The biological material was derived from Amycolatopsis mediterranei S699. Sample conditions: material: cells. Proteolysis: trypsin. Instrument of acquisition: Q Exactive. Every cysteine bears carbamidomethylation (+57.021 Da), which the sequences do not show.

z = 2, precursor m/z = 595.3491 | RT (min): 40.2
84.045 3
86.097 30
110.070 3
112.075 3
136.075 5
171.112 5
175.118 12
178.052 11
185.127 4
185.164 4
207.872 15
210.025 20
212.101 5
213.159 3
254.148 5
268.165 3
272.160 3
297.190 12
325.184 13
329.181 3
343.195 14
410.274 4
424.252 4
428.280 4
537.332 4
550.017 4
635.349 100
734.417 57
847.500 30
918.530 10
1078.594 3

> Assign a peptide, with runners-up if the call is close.
LGTAIVPVYTR (confident, 99%)

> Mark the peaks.
y5 635.349
y6 734.417
imm L/I 86.097
y7 847.500
b4 343.195
b4-H2O 325.184
y1 175.118
y8 918.530
b3-H2O 254.148
imm Y 136.075
b2 171.112
y7++ 424.252
int AI 185.127
b6-H2O 537.332
int IV-CO 185.164
b3 272.160
int IV 213.159